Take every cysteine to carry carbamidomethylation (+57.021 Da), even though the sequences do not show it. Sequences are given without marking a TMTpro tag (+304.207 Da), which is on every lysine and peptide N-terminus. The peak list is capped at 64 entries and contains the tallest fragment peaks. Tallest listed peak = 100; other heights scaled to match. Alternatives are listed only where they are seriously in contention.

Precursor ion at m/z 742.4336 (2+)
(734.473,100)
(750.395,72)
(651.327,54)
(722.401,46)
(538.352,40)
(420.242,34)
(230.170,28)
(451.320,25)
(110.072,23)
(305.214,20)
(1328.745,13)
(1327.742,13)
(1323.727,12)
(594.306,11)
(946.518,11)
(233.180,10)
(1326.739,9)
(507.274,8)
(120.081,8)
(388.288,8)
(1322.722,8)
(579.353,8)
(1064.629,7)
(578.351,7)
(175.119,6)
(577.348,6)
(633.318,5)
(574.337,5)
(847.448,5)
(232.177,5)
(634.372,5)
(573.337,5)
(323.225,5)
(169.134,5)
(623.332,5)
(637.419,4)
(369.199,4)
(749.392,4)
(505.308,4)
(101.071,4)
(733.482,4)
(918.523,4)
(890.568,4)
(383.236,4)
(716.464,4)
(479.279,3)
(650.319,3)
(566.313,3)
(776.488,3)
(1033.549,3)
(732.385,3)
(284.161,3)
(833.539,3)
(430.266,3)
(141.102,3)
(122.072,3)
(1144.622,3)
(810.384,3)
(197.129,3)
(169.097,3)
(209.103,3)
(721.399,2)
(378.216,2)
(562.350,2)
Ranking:
- DSSGVPVSK [0.99]
Monoisotopic mass: 1482.8539 Da; Error: -0.8 ppm; Explained intensity: 67%; Cleavages seen: 8 of 8; Source protein: NOP protein chaperone 1 (NOPCHAP1, Q8N5I9); Location: 19-27; Neutral mass: 1482.853 Da; Order taken from the database: none
Interpreted peaks:
y1 451.32
y2 538.35
y3 637.42
y4 734.47
y5 833.54
y6 890.57
y8 1064.63
b1 420.24
b2 507.27
b3 594.31
b4 651.33
b5 750.40
b6 847.45
b7 946.52
b8 1033.55
y4-18 716.46
b4-18 633.32
b5-18 732.39
a2 479.28
a3 566.31
a4 623.33
a5 722.40
a7 918.52
internal-VP-28 169.13
internal-VP 197.13
internal-PVS 284.16
intact tag 305.21

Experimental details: Sample source (organism): Homo sapiens. PC3 cells treated with gemfibrozil or DMSO, heat-challenged at several temperatures, soluble proteins digested, TMT16 labelled and pooled per temperature, fractionated offline, analysed on a Q Exactive. Experimental condition: strain: PC3; fraction: 8. Proteins were digested with trypsin. The measurements used Q Exactive as the mass spectrometer and HCD for fragmentation.